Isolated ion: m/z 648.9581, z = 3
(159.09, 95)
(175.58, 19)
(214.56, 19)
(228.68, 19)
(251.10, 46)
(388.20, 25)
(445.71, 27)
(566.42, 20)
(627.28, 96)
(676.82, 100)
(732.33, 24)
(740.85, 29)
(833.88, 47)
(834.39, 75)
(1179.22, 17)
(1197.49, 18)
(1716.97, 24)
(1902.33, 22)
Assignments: 388.20 is y6++, 445.71 is y7++ +D, 627.28 is y10++ +FTD, 676.82 is y11++ +V, 740.85 is y12++ +Q, 833.88 is y13++ +W, 732.33 is y12-NH3++, 251.10 is a2, 159.09 is immonium W, 834.39 is y13++ M+1
Suggested sequence: DYWQVFTDDRPDTMR
Match probability: 90%
Modifications: none | Chemical formula: C85H121N23O28S | Calculated mass: 1943.8472 Da | Precursor error: +2.7 ppm | Bonds covered: 6 of 14 | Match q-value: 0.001 | Observed mass: 1943.852 Da

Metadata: Sample details: organism: Escherichia phage; strain: phi315; material: CsCl-purified phage particles; shiga toxin gene: absent. Protein digestion was performed with trypsin. The instrument was Orbitrap Fusion Lumos, and the fragmentation method was HCD.